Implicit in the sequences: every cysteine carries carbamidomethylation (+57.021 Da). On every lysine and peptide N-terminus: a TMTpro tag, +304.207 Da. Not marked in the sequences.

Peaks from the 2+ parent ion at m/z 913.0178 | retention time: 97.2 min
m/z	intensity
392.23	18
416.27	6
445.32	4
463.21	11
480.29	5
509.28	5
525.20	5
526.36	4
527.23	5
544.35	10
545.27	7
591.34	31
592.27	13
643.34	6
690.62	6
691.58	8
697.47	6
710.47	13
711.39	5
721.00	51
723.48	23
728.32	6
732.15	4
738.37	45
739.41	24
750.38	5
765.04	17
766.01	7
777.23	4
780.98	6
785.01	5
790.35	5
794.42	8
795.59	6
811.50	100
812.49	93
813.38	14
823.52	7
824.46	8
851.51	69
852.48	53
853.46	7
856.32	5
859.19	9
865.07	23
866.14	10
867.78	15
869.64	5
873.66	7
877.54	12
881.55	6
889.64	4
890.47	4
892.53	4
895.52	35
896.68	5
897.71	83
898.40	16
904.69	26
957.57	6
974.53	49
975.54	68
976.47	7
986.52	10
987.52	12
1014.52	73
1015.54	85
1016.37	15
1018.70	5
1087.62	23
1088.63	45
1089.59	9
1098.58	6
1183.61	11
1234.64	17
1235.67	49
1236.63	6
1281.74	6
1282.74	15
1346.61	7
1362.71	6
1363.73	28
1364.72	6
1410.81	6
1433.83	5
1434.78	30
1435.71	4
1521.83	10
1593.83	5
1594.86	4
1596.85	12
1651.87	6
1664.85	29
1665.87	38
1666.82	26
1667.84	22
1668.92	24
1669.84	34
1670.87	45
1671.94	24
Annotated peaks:
392.23	b1+
416.27	y3+
445.32	b2-H2O+
463.21	b2+
527.23	y4-NH3+
544.35	y4+
591.34	b3+
592.27	b3+ 13C
643.34	y5+
697.47	y6-NH3+
710.47	a4+
738.37	b4+
739.41	b4+ 13C
794.42	y7-NH3+
811.50	y7+
823.52	a5+
851.51	b5+
957.57	y8-NH3+
974.53	y8+
986.52	a6+
1014.52	b6+
1087.62	y9+
1234.64	y10+
1281.74	b9+
1362.71	y11+
1433.83	y12+
Likeliest peptide: SAQFLYPAVQLQR
Certainty: high
Calculated monoisotopic mass: 1824.0219 Da; Mass error: -0.4 ppm; Share of listed intensity explained: 30%; Bond coverage: 9 of 12; Species: Rattus norvegicus; Order not shown by the fragments: P7-A8, L11-R13

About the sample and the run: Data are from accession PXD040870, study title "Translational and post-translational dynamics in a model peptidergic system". The sample was sourced from Rattus norvegicus. Tissue lysed, trypsin digested, TMTpro 16-plex labelled and pooled; high pH reversed-phase fractionation (20 fractions) or TiO2/FeNTA phosphopeptide enrichment; nano-LC Orbitrap Fusion Lumos, SPS-MS3. The sample: strain: Sprague Dawley; material: supraoptic nucleus (neuronal cell bodies); group: treatments mixed within TMT plex: control and 48 h water deprivation; fraction: 12. Proteins were cut into peptides with trypsin. Instrument used: Orbitrap Fusion Lumos. Fragmentation used: CID. Fragments were measured at unit resolution, so match them within 0.5 m/z.